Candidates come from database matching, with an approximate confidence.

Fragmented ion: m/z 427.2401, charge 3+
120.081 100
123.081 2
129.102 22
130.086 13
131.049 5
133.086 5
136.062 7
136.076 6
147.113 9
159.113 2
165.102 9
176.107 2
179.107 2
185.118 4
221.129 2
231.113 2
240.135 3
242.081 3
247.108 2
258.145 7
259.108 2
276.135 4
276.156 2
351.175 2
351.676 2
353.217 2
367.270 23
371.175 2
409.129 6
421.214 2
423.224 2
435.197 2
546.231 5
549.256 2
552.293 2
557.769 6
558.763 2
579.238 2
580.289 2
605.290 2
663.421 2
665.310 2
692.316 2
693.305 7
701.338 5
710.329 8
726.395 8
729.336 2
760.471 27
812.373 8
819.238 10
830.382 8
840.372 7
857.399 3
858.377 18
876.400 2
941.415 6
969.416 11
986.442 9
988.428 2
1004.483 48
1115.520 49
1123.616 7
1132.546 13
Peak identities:
mz,ion
120.081,F immonium
129.102,a2+
130.086,y1-NH3+
147.113,y1+
663.421,y5+
760.471,y6+
1123.616,y9+
Proposed peptide: GVFTDPKQIFK
Chance of being right: 90%
Alternatives: n/a
Modifications: none
Cleavages seen: 4 of 10
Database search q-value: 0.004
Protein: Tumor necrosis factor-inducible gene 6 protein (TNFAIP6, P98066)
Residues: 137-147
Precursor neutral mass: 1278.698 Da
Order not fixed by the main ion series: G1-V2, F3-D5, K7-F10
Probably mixed in: FQYDRFFEK, 3+, precursor 427.21. Ions: b2+ 276.135, y2+ 276.156, y3+ 423.224, b5+ 710.329, y5+ 726.395, b6+ 857.399, y7+ 1004.483, y8+ 1132.546

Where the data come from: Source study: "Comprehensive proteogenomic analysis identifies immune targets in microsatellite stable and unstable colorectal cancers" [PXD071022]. The sample comes from Homo sapiens. Sample conditions: material: primary tumor tissue (colon); clinical group: colorectal adenocarcinoma; extract: HLA class I peptides (W6/32 immunoprecipitation). These peptides were analyzed without prior protease digestion. Instrument | Orbitrap Ascend.